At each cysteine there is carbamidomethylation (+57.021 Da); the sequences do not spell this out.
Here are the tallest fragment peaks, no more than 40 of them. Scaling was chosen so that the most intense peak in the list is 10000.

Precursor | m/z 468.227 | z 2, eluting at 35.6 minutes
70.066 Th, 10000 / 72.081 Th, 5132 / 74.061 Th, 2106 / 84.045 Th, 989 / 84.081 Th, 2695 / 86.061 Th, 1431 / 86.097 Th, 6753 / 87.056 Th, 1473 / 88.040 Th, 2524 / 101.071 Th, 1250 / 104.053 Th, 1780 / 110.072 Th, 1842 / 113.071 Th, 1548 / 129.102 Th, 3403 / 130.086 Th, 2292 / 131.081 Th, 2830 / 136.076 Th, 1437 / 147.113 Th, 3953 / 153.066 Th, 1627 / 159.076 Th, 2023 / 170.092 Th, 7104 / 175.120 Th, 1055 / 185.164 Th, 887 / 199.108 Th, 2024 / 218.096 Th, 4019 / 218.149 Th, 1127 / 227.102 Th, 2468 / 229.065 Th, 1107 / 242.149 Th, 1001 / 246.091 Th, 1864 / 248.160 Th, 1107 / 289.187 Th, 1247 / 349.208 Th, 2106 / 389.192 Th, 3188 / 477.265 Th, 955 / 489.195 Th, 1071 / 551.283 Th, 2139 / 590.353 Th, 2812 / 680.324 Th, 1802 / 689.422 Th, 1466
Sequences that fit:
1. GTPEFDAAK (prob. 99%)
Elemental formula: C41H62N10O15
Calculated monoisotopic mass: 934.4396 Da
Bond coverage: 6 of 8
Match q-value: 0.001
Measured neutral mass: 934.439 Da
Identified fragments: 147.113 is y1, 218.149 is y2, 289.187 is y3, 551.283 is y5, 680.324 is y6, 389.192 is y7^2+, 159.076 is b2, 129.102 is y1-H2O, 130.086 is y1-NH3, 131.081 is a2, 489.195 is internal PEFD, 70.066 is imm. P, 74.061 is imm. T, 84.045 is imm. E-H2O, 84.081 is imm. K-NH3, 88.040 is imm. D

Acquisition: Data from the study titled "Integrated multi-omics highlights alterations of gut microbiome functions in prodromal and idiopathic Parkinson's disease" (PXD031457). The sample: organism: human gut metagenome; material: feces. enzyme=trypsin. Spectra from Q Exactive HF.